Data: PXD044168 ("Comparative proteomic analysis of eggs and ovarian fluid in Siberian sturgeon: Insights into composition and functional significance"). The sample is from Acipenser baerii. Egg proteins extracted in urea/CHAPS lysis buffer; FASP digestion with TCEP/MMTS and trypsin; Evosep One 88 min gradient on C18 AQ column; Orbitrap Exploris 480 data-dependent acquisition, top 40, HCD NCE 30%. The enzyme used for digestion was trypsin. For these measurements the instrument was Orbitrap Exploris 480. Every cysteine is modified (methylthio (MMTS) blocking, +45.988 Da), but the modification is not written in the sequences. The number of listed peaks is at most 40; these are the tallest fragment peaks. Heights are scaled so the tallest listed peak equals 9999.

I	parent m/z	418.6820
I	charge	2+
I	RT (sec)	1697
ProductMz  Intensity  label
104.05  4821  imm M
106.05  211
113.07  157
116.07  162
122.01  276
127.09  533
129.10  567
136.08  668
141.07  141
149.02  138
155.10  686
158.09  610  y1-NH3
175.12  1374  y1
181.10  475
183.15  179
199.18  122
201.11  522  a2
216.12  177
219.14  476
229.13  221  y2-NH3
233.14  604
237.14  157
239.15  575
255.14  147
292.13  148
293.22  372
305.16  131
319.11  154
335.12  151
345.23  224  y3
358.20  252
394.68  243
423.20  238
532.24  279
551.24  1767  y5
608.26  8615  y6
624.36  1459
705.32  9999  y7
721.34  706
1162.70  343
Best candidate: MPGGCVAR
How sure: secure, 99%
Formula: C32H57N11O9S3; Precursor error: -1.0 ppm; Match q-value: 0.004; Protein: Guanylate cyclase (EOD39_8564, A0A662YZ26); Position in protein: 2611-2618; Neutral mass: 835.349 Da; Stretches of unproven order: G4-C5, V6-A7